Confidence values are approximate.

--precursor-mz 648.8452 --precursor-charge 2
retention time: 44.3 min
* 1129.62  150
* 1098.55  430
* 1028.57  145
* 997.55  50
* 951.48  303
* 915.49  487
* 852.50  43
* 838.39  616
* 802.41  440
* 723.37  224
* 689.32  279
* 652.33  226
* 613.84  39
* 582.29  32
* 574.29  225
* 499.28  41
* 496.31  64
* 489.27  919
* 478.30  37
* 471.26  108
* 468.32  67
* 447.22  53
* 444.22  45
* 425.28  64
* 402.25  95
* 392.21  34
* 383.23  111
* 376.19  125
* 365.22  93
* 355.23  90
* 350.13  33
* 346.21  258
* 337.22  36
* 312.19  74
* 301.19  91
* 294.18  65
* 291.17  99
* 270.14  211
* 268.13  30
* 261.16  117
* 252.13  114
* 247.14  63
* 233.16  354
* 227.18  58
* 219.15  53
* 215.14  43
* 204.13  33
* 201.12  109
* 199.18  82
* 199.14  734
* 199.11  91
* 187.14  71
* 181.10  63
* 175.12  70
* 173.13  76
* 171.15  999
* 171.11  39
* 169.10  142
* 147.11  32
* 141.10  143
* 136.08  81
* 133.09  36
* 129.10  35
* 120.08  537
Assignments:
147.11  y1+
204.13  y2+
291.17  y3+
392.21  y4+
489.27  y5+
652.33  y6+
723.37  y7+
838.39  y8+
951.48  y9+
1098.55  y10+
199.14  b2+
346.21  b3+
129.10  y1-H2O+
471.26  y5-H2O+
171.15  a2+
171.11  int PT-CO
181.10  int PT-H2O
199.11  int PT
219.15  int VF-CO
233.16  int FL-CO
247.14  int VF
261.16  int FL
350.13  int DAY
376.19  int FLD
447.22  int FLDA
120.08  Imm-F
136.08  Imm-Y
First choice: VVFLDAYPTSGK
Probability correct: 99%
Mods: none
Bonds covered: 10 of 11
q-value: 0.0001
Measured neutral mass: 1295.676 Da
Residues the ladder does not order: none

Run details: Sample species: Synechocystis sp. PCC 6803 substr. GT-I. Sample details: strain: PCC 6803 substrain GT-I; material: cells; medium: BG-11; setting: turbidostat photobioreactor, artificial day-night light regime, 7% CO2. Digestion enzyme: trypsin. Spectra were acquired by HCD fragmentation; the instrument was Q Exactive HF.